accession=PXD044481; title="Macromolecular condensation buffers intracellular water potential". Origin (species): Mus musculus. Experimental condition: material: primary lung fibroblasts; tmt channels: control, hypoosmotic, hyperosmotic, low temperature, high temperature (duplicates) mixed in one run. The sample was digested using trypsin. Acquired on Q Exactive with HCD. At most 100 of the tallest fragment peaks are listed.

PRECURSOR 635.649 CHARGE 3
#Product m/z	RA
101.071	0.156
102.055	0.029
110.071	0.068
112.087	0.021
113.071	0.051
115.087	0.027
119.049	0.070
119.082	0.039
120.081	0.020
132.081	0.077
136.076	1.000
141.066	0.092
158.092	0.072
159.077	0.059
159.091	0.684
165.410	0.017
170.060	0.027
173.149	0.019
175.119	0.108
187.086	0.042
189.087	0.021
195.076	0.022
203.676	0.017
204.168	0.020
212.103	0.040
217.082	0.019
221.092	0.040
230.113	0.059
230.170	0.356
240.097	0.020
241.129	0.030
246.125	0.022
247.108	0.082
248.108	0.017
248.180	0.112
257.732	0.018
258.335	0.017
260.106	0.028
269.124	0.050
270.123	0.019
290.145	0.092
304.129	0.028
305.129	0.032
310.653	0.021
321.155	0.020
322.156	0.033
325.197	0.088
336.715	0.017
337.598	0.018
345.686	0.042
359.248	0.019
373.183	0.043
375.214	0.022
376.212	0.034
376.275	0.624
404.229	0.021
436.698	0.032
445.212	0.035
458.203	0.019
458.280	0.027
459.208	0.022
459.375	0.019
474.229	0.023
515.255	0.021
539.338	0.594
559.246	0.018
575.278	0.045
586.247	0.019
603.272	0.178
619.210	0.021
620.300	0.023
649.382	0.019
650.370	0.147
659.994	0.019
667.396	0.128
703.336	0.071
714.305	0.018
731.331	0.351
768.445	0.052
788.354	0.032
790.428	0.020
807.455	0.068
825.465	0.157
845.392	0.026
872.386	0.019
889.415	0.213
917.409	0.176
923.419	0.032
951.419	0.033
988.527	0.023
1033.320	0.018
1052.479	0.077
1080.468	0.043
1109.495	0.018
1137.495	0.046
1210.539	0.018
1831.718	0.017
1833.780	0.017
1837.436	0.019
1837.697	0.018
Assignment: TDRTEQWYGTQYK[TMT6plex]
Certainty: 99%
Also possible: none
PTMs: a TMT 6/10/11-plex tag on K13
Formula: C82[13C]4H126N21[15N]O27
Share of listed intensity explained: 74%
Bond coverage: 11 of 12
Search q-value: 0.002
Species: Mus musculus
Neutral mass: 1903.925 Da
Order taken from the database: T1-D2
Interpreted peaks:
ion	m/z
Imm-Y	136.076
Imm-W	159.091
y1	376.275
y2	539.338
intact tag	230.170
b6	731.331
a7	889.415
b5	603.272
b7	917.409
y5	825.465
Imm-Q	101.071
y3-NH3	650.370
y3	667.396
int(GT-H2O)	141.066
a8	1052.479
a6	703.336
y5-H2O	807.455
int(TQ)	230.113
int(GT)	159.077
y4	768.445
b9	1137.495
a5	575.278
b3	373.183
b8	1080.468
int(TQ-H2O)	212.103
int(YG)	221.092
y4-NH3^2+	376.212
Imm-E	102.055
y6	988.527
b4	474.229
b7^2+	459.208
y5-H2O^2+	404.229
a2	189.087
int(RTEQ)	515.255
Imm-R-NH3	112.087
y3-H2O	649.382
y1-NH3	359.248
b2	217.082
b5-NH3	586.247
a9	1109.495
b6-NH3	714.305